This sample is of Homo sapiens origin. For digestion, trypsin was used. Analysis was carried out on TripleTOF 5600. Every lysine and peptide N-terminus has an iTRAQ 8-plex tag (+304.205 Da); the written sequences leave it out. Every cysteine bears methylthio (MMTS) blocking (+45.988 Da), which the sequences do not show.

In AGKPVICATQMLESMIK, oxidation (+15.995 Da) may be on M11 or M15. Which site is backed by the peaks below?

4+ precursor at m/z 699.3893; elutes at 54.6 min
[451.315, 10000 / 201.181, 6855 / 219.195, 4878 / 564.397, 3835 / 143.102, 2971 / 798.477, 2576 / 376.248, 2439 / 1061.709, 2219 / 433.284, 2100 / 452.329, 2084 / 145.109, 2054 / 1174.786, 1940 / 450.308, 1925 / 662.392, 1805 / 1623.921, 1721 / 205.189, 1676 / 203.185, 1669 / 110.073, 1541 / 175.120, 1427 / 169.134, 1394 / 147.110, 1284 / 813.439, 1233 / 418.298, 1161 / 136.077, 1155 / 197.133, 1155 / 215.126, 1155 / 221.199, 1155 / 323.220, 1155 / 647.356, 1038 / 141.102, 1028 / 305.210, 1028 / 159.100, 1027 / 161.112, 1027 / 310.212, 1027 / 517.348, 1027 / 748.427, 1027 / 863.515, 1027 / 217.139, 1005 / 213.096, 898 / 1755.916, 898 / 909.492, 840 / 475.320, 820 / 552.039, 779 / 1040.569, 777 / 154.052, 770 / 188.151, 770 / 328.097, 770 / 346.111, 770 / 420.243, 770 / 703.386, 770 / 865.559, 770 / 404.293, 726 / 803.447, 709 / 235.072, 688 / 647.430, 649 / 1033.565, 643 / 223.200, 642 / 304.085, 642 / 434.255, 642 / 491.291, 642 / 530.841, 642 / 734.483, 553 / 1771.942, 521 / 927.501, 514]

So it is M15: AGKPVICATQMLESM[+15.9949]IK. The observation of y4 at 798.477, y5 at 927.501 and y6 at 1040.569 is consistent with M15 and inconsistent with M11.

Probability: 99%
Assignments:
| m/z | ion |
|---|---|
| 451.315 | y1 |
| 564.397 | y2 |
| 798.477 | y4 |
| 927.501 | y5 |
| 1040.569 | y6 |
| 376.248 | b1 |
| 865.559 | b3 |
| 433.284 | b3(2+) |
| 1061.709 | b5 |
| 1174.786 | b6 |
| 662.392 | b7(2+) |
| 748.427 | b9(2+) |
| 1623.921 | b10 |
| 863.515 | y5-64 |
| 909.492 | y5-18 |
| 803.447 | b10-18(2+) |
| 1033.565 | b14-18(2+) |
| 310.212 | int(PVI) |
| 305.210 | cleaved tag |